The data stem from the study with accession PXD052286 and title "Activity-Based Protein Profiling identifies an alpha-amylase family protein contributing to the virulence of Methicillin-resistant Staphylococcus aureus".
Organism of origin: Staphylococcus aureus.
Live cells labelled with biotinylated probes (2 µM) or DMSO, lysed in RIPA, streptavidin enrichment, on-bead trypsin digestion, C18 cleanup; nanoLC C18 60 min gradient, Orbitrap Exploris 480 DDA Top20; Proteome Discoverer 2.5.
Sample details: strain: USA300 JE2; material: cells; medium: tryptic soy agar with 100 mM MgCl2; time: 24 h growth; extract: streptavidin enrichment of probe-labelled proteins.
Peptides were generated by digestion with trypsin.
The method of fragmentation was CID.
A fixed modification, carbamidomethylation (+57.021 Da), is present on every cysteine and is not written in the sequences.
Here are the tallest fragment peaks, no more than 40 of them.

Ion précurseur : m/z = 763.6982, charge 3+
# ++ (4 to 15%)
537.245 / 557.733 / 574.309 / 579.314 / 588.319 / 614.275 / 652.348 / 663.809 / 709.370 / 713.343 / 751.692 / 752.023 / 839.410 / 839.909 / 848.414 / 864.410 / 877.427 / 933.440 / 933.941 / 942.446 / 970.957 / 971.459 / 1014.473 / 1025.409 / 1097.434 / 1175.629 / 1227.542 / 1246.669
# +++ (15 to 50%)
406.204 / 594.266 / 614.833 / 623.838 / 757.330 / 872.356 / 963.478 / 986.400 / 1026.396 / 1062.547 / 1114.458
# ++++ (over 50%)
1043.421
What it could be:
1. YKEDGTGLVVLAGNDYGMGSSR, probability 0.99
Modified residues: none | Theoretical neutral mass: 2288.0743 Da | Matched intensity: 96% | Bond coverage: 14 of 21 | Protein match: Aconitate hydratase A (acnA, P63433) | Protein positions: 766-787 | Species: Staphylococcus aureus | Order not shown by the fragments: Y1-D4, G5-L8, S21-R22
Fragment assignments: 406.204 [y4], 537.245 [y5], 594.266 [y6], 757.330 [y7], 872.356 [y8], 986.400 [y9], 1043.421 [y10], 1114.458 [y11], 557.733 [y11²⁺], 1227.542 [y12], 614.275 [y12²⁺], 663.809 [y13²⁺], 713.343 [y14²⁺], 877.427 [y18²⁺], 864.410 [b8], 963.478 [b9], 1062.547 [b10], 1175.629 [b11], 588.319 [b11²⁺], 1246.669 [b12], 623.838 [b12²⁺], 652.348 [b13²⁺], 709.370 [b14²⁺], 848.414 [b16²⁺], 942.446 [b18²⁺], 970.957 [b19²⁺], 1014.473 [b20²⁺], 1025.409 [y10-H2O], 1026.396 [y10-NH3], 1097.434 [y11-NH3], 579.314 [b11-H2O²⁺], 614.833 [b12-H2O²⁺], 839.410 [b16-H2O²⁺], 839.909 [b16-NH3²⁺], 933.440 [b18-H2O²⁺], 933.941 [b18-NH3²⁺], 971.459 [b19²⁺ 13C]